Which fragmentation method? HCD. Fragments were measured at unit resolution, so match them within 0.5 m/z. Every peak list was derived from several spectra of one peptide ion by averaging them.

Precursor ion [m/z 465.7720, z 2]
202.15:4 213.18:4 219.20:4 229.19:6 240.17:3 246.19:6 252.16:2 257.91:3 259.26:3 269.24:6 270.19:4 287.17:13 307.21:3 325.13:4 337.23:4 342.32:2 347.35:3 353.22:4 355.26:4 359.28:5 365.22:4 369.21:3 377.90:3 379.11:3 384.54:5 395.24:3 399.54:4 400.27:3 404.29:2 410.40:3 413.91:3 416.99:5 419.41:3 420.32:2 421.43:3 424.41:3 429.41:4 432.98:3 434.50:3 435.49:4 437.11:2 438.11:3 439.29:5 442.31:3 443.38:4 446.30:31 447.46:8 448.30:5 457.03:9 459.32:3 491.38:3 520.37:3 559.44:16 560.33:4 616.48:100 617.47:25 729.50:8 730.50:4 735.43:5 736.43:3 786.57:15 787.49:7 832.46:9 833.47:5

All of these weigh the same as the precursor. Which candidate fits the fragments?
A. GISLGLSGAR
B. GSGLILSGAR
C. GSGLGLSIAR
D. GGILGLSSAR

GSGLGLSIAR, labeled C.

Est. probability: 99%
Fragment assignments: b3 202.15 | y2-17 229.19 | y2 246.19 | a4 287.17 | y3 359.28 | y4 446.30 | y4+i 447.46 | prec-18^2 457.03 | y5 559.44 | y5+i 560.33 | y6 616.48 | y6+i 617.47 | y7 729.50 | y7+i 730.50 | y8 786.57 | y8+i 787.49